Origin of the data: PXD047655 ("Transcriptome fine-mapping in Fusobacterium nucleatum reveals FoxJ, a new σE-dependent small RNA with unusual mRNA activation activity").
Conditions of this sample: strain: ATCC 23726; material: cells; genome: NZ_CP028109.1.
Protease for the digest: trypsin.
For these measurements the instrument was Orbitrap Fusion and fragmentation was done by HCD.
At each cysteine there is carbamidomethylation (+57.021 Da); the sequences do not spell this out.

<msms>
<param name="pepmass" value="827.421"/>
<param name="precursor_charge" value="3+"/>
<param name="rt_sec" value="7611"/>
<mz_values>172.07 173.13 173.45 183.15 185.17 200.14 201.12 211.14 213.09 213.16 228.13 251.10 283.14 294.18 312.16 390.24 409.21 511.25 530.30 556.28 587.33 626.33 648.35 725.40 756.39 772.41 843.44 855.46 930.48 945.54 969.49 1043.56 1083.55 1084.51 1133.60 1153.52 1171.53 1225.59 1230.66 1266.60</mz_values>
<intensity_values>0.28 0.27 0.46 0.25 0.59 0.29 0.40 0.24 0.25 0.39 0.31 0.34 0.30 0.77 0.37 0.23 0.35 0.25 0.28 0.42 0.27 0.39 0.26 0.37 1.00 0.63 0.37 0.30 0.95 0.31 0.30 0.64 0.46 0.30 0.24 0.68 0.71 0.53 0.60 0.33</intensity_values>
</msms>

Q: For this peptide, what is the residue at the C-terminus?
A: Lysine, written K.

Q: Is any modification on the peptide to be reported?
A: None to report.

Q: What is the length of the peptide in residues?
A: 21 residues.

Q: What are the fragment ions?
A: 294.18 y2 +FK; 409.21 y3 +D; 556.28 y4 +F; 756.39 y6 +SL; 855.46 y7 +V; 1083.55 y9 +NN; 213.16 b2 +LV; 626.33 b5 +EFH; 725.40 b6 +V; 1084.51 b9 +DED; 1171.53 b10 +S; 1153.52 b10-H2O; 1266.60 b11-H2O; 185.17 a2; 173.13 int. SI-CO; 200.14 int. LN-CO; 201.12 int. SI; 228.13 int. LN

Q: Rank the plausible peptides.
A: LVEFHVDEDSILNNVSLFDFK [99%]
Further peaks fit a co-eluting peptide: VDPANIDEVIVGNVLSAGQAQGVGR (3+), giving 312.16 b3; 587.33 y6; 772.41 y8; 843.44 y9; 930.48 y10; 1043.56 y11